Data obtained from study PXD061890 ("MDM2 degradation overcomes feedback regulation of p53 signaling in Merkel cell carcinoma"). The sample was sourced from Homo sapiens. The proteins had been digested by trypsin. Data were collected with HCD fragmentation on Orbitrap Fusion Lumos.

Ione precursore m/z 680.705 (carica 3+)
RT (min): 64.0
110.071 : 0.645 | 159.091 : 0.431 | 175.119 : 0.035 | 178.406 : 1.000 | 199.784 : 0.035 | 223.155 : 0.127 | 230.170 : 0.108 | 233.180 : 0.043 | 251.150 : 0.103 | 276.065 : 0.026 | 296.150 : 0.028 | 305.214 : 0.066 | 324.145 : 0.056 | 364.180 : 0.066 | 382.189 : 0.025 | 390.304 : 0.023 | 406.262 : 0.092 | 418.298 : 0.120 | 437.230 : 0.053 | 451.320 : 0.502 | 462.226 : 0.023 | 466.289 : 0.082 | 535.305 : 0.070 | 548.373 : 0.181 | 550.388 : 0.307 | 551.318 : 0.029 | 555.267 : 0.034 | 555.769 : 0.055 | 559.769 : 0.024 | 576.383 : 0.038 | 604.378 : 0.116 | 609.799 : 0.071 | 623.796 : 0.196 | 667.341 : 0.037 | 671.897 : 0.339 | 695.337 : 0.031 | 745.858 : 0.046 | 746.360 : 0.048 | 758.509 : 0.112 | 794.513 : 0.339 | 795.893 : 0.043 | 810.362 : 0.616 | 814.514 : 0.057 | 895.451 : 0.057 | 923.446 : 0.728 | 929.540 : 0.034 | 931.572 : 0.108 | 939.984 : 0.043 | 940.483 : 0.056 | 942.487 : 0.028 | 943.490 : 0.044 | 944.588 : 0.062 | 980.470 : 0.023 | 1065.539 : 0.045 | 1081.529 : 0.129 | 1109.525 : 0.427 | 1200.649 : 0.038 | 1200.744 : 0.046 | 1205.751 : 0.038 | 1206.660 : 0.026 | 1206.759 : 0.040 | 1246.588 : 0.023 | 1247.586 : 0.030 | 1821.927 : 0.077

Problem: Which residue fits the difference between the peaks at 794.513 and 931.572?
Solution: The gap comes to 137.059. The residue that fits is histidine (H), residue mass 137.059.

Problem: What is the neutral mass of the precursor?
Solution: 2039.093 Da, where the mass equals 3 times (m/z − 1.00728).

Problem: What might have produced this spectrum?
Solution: (+304.21)-TEC(+57.02)DLWHLMVK(+304.21)
Probability correct: 99%

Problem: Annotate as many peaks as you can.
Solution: 451.320 -> y_1; 550.388 -> y_2; 794.513 -> y_4; 931.572 -> y_5; 466.289 -> y_5(2+); 406.262 -> b_1; 535.305 -> b_2; 695.337 -> b_3; 810.362 -> b_4; 923.446 -> b_5; 1109.525 -> b_6; 1246.588 -> b_7; 623.796 -> b_7(2+); 745.858 -> b_9(2+); 667.341 -> a_3; 895.451 -> a_5; 1081.529 -> a_6; 223.155 -> int HL-CO; 251.150 -> int HL; 276.065 -> int C(+57.02)D; 296.150 -> int WH-CO; 324.145 -> int WH; 382.189 -> int HLM; 437.230 -> int LWH; 110.071 -> immonium H; 159.091 -> immonium W; 305.214 -> whole tag; 746.360 -> b_9(2+) iso1; 1247.586 -> b_7 iso1

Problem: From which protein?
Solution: DENN domain-containing protein 3 (DENND3, A2RUS2), residues 799 to 809.

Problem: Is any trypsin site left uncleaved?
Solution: No missed cleavages.